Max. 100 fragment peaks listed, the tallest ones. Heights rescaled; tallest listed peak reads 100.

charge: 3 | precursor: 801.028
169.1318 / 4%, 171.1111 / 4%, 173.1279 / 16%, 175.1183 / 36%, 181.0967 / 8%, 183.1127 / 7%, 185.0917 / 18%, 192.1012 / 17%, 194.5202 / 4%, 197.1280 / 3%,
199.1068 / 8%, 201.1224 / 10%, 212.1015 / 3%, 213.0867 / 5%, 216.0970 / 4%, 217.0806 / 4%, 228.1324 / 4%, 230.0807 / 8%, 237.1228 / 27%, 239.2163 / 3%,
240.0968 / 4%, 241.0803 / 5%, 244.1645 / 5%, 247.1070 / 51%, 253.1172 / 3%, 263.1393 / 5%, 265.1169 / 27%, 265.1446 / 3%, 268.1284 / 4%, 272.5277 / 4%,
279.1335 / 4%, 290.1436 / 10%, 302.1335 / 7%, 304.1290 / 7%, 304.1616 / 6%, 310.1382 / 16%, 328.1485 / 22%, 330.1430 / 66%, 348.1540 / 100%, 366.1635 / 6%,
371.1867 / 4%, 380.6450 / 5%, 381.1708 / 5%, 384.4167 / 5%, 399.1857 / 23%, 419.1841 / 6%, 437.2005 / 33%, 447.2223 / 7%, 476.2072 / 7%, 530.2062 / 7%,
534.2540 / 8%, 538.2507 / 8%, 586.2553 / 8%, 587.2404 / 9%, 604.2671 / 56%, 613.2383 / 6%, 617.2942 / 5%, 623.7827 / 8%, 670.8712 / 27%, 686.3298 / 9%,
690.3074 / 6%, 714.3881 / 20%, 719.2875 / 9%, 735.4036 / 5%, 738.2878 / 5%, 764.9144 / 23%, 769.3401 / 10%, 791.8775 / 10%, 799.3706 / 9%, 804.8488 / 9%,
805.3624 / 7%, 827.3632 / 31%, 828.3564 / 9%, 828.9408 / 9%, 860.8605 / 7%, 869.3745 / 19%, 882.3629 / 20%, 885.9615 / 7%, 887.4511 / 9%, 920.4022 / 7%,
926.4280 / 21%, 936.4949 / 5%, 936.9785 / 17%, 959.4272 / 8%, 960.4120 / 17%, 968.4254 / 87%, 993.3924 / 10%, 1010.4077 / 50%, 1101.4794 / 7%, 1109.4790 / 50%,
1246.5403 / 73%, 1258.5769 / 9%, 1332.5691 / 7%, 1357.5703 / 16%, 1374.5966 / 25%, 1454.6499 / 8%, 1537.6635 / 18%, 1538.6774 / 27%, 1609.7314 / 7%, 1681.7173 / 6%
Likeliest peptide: YTTVPTEAYQHVQYDQGEDR selected as M+1, probability 90%
Modified residues: none | Formula: C104H150N28O38 | Matched intensity: 63% | Cleavages seen: 17 of 19
Peak annotations:
169.1318	internal-VP-CO
171.1111	internal-PT-CO
173.1279	internal-TV-CO
175.1183	y1+
181.0967	internal-PT-H2O
183.1127	internal-TV-H2O
197.1280	internal-VP
199.1068	internal-PT
201.1224	internal-TV
228.1324	internal-VQ
237.1228	a2+
247.1070	b2-H2O+
265.1169	b2+
290.1436	y2+
302.1335	internal-TEA
310.1382	internal-PTE-H2O
328.1485	internal-PTE
348.1540	b3-H2O+
366.1635	b3+
399.1857	internal-PTEA
419.1841	y3+
447.2223	b4-H2O+
476.2072	y4+
586.2553	y5-H2O+
587.2404	y5-NH3+
604.2671	y5+
623.7827	y10++
690.3074	internal-PTEAYQ
719.2875	y6+
769.3401	y12++
804.8488	y13++
860.8605	y14-NH3++
869.3745	y14++
882.3629	y7+
959.4272	y16-H2O++
968.4254	y16++
993.3924	y8-NH3+
1010.4077	y8+
1109.4790	y9+
1246.5403	y10+
1357.5703	y11-NH3+
1374.5966	y11+
1537.6635	y12+
1538.6774	y12+ 13C

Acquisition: Biological source: Mytilus edulis. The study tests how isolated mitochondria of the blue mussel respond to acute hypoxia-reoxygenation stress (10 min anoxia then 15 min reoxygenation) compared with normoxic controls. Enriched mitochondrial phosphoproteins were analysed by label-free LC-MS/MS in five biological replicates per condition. Sample details: material: digestive gland mitochondria; extract: phosphoprotein enrichment; treatment: hypoxia-reoxygenation (10 min anoxia, 15 min reoxygenation). Proteolytic enzyme: trypsin. The instrument was Q Exactive.